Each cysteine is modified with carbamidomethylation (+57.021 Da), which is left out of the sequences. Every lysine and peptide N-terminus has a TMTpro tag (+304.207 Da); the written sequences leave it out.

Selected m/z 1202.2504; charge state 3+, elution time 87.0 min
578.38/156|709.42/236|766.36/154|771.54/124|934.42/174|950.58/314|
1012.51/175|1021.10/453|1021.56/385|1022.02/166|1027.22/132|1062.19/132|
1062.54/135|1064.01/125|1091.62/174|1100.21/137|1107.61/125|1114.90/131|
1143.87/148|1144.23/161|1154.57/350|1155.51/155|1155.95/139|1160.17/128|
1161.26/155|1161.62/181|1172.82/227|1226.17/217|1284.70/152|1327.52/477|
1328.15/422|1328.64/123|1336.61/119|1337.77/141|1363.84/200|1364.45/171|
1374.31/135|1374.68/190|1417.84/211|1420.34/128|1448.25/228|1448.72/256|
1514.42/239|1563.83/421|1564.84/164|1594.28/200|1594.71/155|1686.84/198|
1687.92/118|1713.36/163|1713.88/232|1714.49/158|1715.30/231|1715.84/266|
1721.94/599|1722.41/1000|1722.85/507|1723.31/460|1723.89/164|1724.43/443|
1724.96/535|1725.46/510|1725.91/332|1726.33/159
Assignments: y7 771.54 | y8 934.42 | y10 1154.57 | y15 2+ 1021.56 | y20 2+ 1328.15 | y22 2+ 1420.34 | y23 2+ 1448.72 | y24 2+ 1514.42 | y25 2+ 1594.28 | b2 578.38 | b3 709.42 | b4 766.36 | b6 950.58 | b11 1563.83 | b16 2+ 1226.17 | b18 2+ 1336.61 | b19 2+ 1417.84 | b8 or b15 2+ 1161.62 | y12 or b25 2+ 1715.84 | y10 M+1 1155.51 | b11 M+1 1564.84
Candidate sequences:
* LCMGPSPNLCEPNN[Deamidated]KEGYYGYTGAFR - 45%
* LCMGPSPNLCEPN[Deamidated]NKEGYYGYTGAFR - 15%
* LCMGPSPNLCEPNNKEGYYGYTGAFR picked at isotope +1 - 10%
* LCMGPSPN[Deamidated]LCEPNNKEGYYGYTGAFR - 5%
* other - 25%
Measured neutral mass: 3603.729 Da

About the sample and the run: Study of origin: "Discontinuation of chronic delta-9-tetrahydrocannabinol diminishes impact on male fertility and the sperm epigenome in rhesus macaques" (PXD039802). The sample was sourced from Macaca mulatta. The digesting enzyme was trypsin. These spectra were measured on Orbitrap Fusion. MS2 resolution: low (0.5 m/z tolerance).